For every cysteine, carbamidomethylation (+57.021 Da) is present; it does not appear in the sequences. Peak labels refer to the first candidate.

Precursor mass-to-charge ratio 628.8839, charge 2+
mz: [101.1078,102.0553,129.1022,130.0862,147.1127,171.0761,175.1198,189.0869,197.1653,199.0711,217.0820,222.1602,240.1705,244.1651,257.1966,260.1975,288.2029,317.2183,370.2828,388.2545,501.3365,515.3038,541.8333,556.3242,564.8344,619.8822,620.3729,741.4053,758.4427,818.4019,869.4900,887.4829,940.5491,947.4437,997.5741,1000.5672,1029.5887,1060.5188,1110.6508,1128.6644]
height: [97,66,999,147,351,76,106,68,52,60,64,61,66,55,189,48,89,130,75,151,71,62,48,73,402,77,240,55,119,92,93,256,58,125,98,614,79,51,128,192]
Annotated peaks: y1 +K (147.11) | y2 +L (260.20) | y3 +G (317.22) | y4 +A (388.25) | y5 +I (501.34) | y7 +QE (758.44) | y8 +E (887.48) | y9 +L (1000.57) | y10 +K (1128.66) | y10++ (564.83) | b2 +KK (257.20) | b3 +L (370.28) | b8 (940.55) | b9 +G (997.57) | b10 +L (1110.65) | y1-H2O (129.10) | y1-NH3 (130.09) | y7-NH3 (741.41) | y10-NH3++ (556.32) | b2-NH3 (240.17) | a1 (101.11) | precursor-H2O++ (619.88) | precursor-NH3++ (620.37) | imm(E) (102.06)
Ranking:
1. KKLEQEIAGLK (almost certain)
Modified residues: none
Formula: C56H101N15O17
Monoisotopic mass: 1255.7500 Da
Mass error: +2.6 ppm
Matched intensity: 80%

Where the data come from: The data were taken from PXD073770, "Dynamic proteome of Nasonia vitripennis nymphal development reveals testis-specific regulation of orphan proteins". The biological source of the sample is Nasonia vitripennis. Peptides were generated by digestion with trypsin. For these measurements the instrument was Q Exactive HF.